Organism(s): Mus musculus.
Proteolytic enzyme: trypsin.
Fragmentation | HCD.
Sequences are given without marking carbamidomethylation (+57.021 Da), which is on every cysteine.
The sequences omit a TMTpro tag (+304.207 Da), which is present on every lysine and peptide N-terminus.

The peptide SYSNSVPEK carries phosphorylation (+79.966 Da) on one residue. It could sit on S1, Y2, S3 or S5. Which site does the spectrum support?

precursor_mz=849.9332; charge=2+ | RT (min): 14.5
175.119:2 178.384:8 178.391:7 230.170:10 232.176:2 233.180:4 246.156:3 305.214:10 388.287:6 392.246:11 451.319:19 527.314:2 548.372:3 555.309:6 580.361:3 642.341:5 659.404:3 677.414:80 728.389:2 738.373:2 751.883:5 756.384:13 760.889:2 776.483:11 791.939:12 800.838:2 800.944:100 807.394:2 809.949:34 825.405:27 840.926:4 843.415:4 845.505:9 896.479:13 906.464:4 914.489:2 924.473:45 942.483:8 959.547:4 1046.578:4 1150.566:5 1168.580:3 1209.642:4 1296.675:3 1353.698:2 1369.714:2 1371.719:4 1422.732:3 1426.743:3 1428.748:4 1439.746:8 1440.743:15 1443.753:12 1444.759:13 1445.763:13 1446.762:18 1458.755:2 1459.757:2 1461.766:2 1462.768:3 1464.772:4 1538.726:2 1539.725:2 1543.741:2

site: S5 | peptide: SYSNS[Phospho]VPEK. Supporting ion data: b3 at 642.341 and b4 at 756.384. Fit: S5, not S3. Modification at S5 explains b2 at 555.309, b3 at 642.341 and b4 at 756.384; modification at Y2 does not. ion(s): b1 at 392.246, b2 at 555.309 and b4 at 756.384 | fits: S5 | does not fit: S1.

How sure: firm
Marked peaks: y1 (451.319) | y2 (580.361) | y3 (677.414) | y4 (776.483) | b1 (392.246) | b2 (555.309) | b3 (642.341) | b4 (756.384) | y3-H2O (659.404) | y5-H3PO4 (845.505) | y6-H3PO4 (959.547) | y7-H3PO4 (1046.578) | y8-H3PO4 (1209.642) | b4-H2O (738.373) | b5-H3PO4 (825.405) | b6-H3PO4 (924.473) | b8-H3PO4 (1150.566) | a2 (527.314) | a4 (728.389) | precursor-H3PO4 2+ (800.944) | precursor-H2O 2+ (840.926) | cleaved tag (305.214)